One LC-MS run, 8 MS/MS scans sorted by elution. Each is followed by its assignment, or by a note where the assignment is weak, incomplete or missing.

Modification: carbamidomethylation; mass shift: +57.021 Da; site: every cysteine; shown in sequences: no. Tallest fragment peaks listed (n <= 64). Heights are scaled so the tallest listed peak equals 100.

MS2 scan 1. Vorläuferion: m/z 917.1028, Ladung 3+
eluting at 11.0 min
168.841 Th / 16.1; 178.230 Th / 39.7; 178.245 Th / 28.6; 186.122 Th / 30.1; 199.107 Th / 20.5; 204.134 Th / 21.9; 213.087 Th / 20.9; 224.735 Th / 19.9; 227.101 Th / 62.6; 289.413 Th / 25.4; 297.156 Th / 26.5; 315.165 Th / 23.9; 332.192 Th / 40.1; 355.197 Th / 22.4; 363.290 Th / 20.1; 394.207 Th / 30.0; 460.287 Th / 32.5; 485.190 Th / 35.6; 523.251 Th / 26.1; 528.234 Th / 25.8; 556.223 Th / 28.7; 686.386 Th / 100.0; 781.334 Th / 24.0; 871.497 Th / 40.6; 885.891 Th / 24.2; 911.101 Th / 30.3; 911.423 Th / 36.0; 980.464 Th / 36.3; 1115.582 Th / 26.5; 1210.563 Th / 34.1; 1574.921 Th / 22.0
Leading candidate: [-17.0265]-QGKPEEEAKPDEQGQDEGKPEKQGK 90%
Mods: cyclisation to pyroglutamate on the N-terminus | Chemical formula: C114H181N33O46 | Theoretical neutral mass: 2748.2838 Da | Precursor mass error: +1.0 ppm | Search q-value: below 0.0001
Peaks accounted for:
y2: 204.134
y3: 332.192
y4: 460.287
y6: 686.386
y8: 871.497
b3: 297.156
b4: 394.207
b5: 523.251
b7: 781.334
b9: 980.464
y2-H2O: 186.122
y3-NH3: 315.165
p-H2O+++: 911.101
p-NH3+++: 911.423
internal PE-CO: 199.107
internal PD: 213.087
internal PE: 227.101
internal KPE: 355.197
internal PEEE: 485.190
internal PEEEA: 556.223

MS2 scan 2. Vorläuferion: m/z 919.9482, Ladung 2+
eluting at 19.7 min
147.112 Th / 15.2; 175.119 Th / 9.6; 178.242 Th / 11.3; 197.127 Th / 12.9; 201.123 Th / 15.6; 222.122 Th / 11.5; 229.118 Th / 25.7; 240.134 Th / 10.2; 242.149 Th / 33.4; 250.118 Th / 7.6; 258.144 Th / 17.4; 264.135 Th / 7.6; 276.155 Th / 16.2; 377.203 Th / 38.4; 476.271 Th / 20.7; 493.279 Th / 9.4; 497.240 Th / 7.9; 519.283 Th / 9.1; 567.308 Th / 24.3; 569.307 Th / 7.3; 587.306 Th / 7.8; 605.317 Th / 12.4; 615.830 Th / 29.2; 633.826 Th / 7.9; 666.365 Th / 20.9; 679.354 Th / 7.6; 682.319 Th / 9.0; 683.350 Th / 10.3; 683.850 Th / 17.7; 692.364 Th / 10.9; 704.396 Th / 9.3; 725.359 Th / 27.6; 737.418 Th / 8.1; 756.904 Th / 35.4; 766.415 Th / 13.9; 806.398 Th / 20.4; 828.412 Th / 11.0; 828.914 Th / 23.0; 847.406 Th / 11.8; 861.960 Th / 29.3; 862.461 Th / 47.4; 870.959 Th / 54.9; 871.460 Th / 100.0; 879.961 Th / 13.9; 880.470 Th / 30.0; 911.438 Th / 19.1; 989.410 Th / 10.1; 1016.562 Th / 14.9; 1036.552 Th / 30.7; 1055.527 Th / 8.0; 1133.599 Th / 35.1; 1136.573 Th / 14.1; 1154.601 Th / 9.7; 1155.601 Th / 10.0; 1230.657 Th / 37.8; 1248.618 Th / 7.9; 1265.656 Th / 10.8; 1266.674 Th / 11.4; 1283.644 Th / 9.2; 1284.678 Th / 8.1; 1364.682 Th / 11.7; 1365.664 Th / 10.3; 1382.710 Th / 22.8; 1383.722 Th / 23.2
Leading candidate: LDSPSRS[+79.9663]PSKVEVTEK 80%; or LDSPS[+79.9663]RSPSKVEVTEK 10%; or LDS[+79.9663]PSRSPSKVEVTEK 5%
Same sequence; the site is what is uncertain.
Peaks accounted for for the leading candidate:
y1: 147.112
y2: 276.155
y3: 377.203
y4: 476.271
y5: 605.317
y9: 1016.562
b2: 229.118
b12++: 682.319
y2-H2O: 258.144
y5-H2O: 587.306
y14-H3PO4++: 756.904
b7-H3PO4: 725.359
b9-H2O: 989.410
b12-H3PO4: 1265.656
a2: 201.123
p-H3PO4++: 870.959
p-NH3++: 911.438
p-H3PO4++ 13C: 871.460

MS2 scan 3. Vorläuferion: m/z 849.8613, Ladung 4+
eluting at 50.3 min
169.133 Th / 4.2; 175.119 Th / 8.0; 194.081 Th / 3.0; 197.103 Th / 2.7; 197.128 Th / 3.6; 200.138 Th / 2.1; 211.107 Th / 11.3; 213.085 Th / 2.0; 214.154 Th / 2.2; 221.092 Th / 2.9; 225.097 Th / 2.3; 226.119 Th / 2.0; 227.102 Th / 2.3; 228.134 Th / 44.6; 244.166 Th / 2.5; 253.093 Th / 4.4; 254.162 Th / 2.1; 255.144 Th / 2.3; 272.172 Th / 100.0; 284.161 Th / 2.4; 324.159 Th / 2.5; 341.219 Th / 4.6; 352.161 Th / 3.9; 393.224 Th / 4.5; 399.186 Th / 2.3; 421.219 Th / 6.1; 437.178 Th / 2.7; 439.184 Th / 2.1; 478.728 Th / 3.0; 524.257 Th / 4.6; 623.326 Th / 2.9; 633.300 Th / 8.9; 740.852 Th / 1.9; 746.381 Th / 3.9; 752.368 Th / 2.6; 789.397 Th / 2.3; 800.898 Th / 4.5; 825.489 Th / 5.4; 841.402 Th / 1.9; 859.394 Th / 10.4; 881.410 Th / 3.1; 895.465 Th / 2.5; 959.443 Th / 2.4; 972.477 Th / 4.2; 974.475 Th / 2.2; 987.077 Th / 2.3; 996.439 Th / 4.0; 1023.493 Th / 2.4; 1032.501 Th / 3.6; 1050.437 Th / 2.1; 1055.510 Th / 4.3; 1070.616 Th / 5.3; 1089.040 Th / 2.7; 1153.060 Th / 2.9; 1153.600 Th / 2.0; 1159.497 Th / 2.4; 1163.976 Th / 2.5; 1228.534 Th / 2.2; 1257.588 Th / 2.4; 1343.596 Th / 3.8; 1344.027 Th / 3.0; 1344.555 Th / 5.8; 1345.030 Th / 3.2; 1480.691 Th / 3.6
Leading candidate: VQIPVSHPDPEPVSDNEDDS[+79.9663]YDEEVHDPR 35%; or VQIPVS[+79.9663]HPDPEPVSDNEDDSYDEEVHDPR 25%; or VQIPVSHPDPEPVS[+79.9663]DNEDDSYDEEVHDPR 25%
Same sequence; the site is what is uncertain.
Peaks accounted for for the leading candidate:
y1: 175.119
y2: 272.172
y4: 524.257
y5: 623.326
y6: 752.368
y7: 881.410
y8: 996.439
y9: 1159.497
b2: 228.134
b3: 341.219
y2-H2O: 254.162
y2-NH3: 255.144
b2-NH3: 211.107
a2: 200.138
internal PV-CO: 169.133
internal SH-CO: 197.103
internal PV: 197.128
internal PD: 213.085
internal SH: 225.097
internal PE: 227.102
internal HD: 253.093
internal PVS: 284.161
internal VHD: 352.161
internal PVSD: 399.186
internal PVSH: 421.219
internal SHPD: 437.178
internal PDPE: 439.184
internal PVSHPD: 633.300

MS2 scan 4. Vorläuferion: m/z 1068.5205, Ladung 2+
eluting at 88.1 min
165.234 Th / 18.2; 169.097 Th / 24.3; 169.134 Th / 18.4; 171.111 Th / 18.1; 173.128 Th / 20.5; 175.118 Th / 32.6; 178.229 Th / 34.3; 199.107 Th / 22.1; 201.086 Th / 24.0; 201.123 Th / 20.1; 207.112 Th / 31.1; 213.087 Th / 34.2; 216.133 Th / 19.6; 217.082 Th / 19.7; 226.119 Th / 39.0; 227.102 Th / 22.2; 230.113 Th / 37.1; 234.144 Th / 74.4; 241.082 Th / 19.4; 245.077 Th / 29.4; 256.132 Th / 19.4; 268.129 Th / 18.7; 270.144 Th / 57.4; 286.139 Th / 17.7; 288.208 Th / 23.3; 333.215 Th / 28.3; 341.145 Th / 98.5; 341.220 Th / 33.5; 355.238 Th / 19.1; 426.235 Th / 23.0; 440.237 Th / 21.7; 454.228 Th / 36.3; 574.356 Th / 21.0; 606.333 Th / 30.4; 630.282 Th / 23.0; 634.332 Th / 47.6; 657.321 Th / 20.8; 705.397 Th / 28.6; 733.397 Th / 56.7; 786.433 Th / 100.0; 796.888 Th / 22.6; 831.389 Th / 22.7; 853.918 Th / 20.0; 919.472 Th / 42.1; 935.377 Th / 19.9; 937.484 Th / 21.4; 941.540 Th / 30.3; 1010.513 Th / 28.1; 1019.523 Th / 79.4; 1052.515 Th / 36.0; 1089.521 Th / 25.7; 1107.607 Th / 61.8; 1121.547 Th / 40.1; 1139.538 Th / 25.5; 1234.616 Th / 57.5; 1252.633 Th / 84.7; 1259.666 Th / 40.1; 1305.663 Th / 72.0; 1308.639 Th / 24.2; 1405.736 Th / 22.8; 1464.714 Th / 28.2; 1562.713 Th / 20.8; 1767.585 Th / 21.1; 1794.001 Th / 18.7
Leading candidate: SLS[+79.9663]LGGHVGFDSLPDQLVSK 95%
Mods: phosphorylation on S3 | Chemical formula: C91H147N24O33P | Theoretical neutral mass: 2135.0300 Da | Precursor mass error: -1.7 ppm | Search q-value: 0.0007
Peaks accounted for:
y2: 234.144
y3: 333.215
y5: 574.356
y7: 786.433
y12: 1305.663
b2: 201.123
b8: 831.389
b15: 1562.713
y2-H2O: 216.133
y18-H3PO4++: 919.472
b3-H3PO4: 270.144
b7-H3PO4: 634.332
b8-H3PO4: 733.397
b10-H3PO4: 937.484
b11-H3PO4: 1052.515
b12-H3PO4: 1139.538
b13-H3PO4: 1252.633
b15-H3PO4: 1464.714
b16-H3PO4++: 796.888
a2: 173.128
p-H3PO4++: 1019.523
internal LG: 171.111
internal PD: 213.087
internal PDQ: 341.145
internal QLV: 341.220
internal LPDQ: 454.228

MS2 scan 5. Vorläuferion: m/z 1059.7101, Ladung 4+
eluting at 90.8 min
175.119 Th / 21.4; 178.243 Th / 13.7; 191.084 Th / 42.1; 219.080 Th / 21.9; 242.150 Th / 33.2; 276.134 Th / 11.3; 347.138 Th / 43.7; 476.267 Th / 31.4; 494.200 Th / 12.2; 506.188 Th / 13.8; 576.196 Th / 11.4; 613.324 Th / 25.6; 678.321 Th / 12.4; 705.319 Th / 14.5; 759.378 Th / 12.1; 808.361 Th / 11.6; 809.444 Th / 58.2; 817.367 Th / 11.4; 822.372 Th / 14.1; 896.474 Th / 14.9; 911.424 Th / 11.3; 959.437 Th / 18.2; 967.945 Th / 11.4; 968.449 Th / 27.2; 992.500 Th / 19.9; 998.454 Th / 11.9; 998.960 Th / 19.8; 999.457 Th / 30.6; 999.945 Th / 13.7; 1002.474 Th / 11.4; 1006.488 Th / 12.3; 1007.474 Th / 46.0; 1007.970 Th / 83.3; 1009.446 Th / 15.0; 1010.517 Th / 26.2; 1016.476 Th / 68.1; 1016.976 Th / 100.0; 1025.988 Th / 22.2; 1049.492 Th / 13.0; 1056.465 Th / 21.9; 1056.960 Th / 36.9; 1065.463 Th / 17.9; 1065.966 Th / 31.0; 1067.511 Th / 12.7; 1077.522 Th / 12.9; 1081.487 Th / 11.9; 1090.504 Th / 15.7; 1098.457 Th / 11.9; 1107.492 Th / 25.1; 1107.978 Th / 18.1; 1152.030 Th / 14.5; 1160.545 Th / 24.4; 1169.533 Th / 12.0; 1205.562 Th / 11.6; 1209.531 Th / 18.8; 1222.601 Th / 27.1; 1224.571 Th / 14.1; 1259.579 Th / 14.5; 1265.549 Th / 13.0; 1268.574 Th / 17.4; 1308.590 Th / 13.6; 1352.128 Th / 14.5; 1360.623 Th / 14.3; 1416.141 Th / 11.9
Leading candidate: SMQFDDS[+79.9663]IGVLQANSQGFTPPGMDRSS[+79.9663]PDNSPVHGMLR 50%; or SMQFDDSIGVLQANS[+79.9663]QGFTPPGMDRSS[+79.9663]PDNSPVHGMLR 15%; or SMQFDDSIGVLQANSQGFT[+79.9663]PPGMDRSS[+79.9663]PDNSPVHGMLR 10%; or SMQFDDS[+79.9663]IGVLQANSQGFTPPGMDRS[+79.9663]SPDNSPVHGMLR 10%
Same sequence; the site is what is uncertain.
Peaks accounted for for the leading candidate:
y1: 175.119
y4: 476.267
y5: 613.324
y7: 809.444
y8: 896.474
y9: 1010.517
y11: 1222.601
y19++: 1065.463
b2: 219.080
b3: 347.138
b4: 494.200
y9-H2O: 992.500
y11-NH3: 1205.562
y14-NH3++: 808.361
y18-H3PO4++: 967.945
y19-H3PO4++: 1016.476
y19-H2O++: 1056.465
y19-NH3++: 1056.960
y22-NH3++: 1209.531
a2: 191.084
internal QFDD: 506.188
y19-H3PO4++ 13C: 1016.976
y19++ 13C: 1065.966

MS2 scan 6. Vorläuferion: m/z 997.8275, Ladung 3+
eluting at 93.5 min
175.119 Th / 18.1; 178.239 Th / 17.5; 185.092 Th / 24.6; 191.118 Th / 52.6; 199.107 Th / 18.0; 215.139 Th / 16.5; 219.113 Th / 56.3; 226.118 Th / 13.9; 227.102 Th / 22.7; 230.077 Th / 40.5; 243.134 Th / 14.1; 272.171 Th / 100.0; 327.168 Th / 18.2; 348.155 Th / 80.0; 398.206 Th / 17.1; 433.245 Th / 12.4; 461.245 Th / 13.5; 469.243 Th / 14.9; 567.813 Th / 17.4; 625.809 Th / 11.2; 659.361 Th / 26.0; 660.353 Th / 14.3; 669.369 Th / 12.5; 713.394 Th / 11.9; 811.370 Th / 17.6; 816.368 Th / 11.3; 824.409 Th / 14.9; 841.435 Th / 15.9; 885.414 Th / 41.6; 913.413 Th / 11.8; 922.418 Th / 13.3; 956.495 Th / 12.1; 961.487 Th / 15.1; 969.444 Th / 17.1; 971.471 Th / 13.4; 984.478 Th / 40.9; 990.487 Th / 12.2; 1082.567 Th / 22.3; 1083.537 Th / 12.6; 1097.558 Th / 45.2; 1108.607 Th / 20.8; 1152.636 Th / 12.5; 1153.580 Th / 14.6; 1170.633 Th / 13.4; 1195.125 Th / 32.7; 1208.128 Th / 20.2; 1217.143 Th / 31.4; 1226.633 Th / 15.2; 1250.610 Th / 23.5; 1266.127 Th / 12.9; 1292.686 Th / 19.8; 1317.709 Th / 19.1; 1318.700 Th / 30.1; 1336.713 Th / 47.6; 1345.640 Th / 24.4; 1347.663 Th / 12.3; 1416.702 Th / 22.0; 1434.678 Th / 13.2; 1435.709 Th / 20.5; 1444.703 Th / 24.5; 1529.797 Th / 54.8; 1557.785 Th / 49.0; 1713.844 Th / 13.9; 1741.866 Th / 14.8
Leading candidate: FAELPEFRPEEVLPSPTLQSLATS[+79.9663]PR 60%; or FAELPEFRPEEVLPSPTLQS[+79.9663]LATSPR 20%; or FAELPEFRPEEVLPSPTLQSLAT[+79.9663]SPR 5%
Same sequence; the site is what is uncertain.
Peaks accounted for for the leading candidate:
y1: 175.119
y2: 272.171
y7: 811.370
y10: 1153.580
y11: 1250.610
y11++: 625.809
y13: 1434.678
y22++: 1266.127
b2: 219.113
b3: 348.155
b4: 461.245
b8: 990.487
b11: 1345.640
b12: 1444.703
b13: 1557.785
b15: 1741.866
b22++: 1226.633
y7-H3PO4: 713.394
y8-NH3: 922.418
y11-H3PO4: 1152.636
y13-H3PO4: 1336.713
y13-H2O: 1416.702
y14-H2O: 1529.797
y22-H3PO4++: 1217.143
b17-H2O++: 961.487
b19-NH3++: 1082.567
a2: 191.118
a4: 433.245
internal PS: 185.092
internal PT: 199.107
internal TL: 215.139
internal PE: 227.102
internal EL: 243.134

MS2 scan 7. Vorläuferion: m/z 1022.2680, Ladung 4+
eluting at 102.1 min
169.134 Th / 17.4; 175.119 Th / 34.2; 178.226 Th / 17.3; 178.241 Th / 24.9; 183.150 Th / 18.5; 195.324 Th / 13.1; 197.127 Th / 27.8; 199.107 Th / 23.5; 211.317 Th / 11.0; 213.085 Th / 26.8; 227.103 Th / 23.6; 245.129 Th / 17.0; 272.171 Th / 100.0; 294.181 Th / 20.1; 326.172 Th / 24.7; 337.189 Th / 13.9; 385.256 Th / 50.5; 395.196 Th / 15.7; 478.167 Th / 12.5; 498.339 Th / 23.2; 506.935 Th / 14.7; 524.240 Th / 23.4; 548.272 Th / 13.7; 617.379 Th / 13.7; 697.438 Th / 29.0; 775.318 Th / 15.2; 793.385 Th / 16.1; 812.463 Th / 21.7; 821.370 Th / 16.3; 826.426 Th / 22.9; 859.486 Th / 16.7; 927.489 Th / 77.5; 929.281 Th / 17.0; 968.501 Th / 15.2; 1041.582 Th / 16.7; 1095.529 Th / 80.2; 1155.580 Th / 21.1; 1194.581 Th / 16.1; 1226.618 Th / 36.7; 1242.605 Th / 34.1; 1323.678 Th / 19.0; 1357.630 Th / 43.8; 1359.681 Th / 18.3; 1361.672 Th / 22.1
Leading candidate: S[+79.9663]APVLIHTSKPFLPDIVLTPLSDELS[+79.9663]DIDDAQILPR 20%; or S[+79.9663]APVLIHTSKPFLPDIVLT[+79.9663]PLSDELSDIDDAQILPR 15%; or SAPVLIHTSKPFLPDIVLT[+79.9663]PLSDELS[+79.9663]DIDDAQILPR 10%; or S[+79.9663]APVLIHTS[+79.9663]KPFLPDIVLTPLSDELSDIDDAQILPR 10%
Same sequence; the site is what is uncertain.
Peaks accounted for for the leading candidate:
y1: 175.119
y2: 272.171
y3: 385.256
y4: 498.339
y6: 697.438
y7: 812.463
y8: 927.489
b4-H3PO4: 337.189
b11-NH3: 1194.581
internal LPD: 326.172

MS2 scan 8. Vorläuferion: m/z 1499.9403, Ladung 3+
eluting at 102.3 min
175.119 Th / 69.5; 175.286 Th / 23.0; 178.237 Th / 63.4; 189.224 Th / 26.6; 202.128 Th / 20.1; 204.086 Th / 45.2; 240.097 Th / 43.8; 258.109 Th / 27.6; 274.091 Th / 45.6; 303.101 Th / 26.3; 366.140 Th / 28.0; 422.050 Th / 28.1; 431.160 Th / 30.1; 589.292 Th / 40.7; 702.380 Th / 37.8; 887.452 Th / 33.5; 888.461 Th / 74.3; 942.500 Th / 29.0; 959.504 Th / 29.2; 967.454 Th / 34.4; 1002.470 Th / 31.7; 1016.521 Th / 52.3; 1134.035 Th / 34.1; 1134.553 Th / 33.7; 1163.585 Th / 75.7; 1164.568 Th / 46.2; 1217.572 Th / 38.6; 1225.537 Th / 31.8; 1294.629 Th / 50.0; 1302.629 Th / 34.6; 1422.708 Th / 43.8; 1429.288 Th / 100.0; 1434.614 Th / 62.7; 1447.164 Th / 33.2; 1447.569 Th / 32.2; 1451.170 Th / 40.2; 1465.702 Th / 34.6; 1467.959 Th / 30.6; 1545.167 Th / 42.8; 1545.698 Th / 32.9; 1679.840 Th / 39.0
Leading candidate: [+42.0106]-MEQLS[+79.9663]DEEIDHGAEEDS[+79.9663]DKEDQDLDKMFGAWLGELDR 90%
Mods: acetylation on the N-terminus, phosphorylation on S5 and phosphorylation on S17 | Chemical formula: C181H275N47O79P2S2 | Theoretical neutral mass: 4496.7863 Da | Precursor mass error: +2.8 ppm | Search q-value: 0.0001
Peaks accounted for:
y1: 175.119
y5: 589.292
y6: 702.380
y7: 888.461
y8: 959.504
y9: 1016.521
y10: 1163.585
y11: 1294.629
y12: 1422.708
b2: 303.101
b3: 431.160
internal GAE-H2O: 240.097
internal GAE: 258.109

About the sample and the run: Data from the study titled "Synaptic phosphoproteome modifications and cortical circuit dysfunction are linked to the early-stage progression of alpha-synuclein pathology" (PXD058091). The sample material stems from Mus musculus. Sample conditions: strain: C57; material: sensorimotor cortex homogenate; treatment: alpha-synuclein preformed fibrils; time: 3 months post-injection; extract: phosphopeptide enrichment (PolyMAC). Digestion was done with trypsin. Instrument: Orbitrap Fusion Lumos; fragmentation: HCD.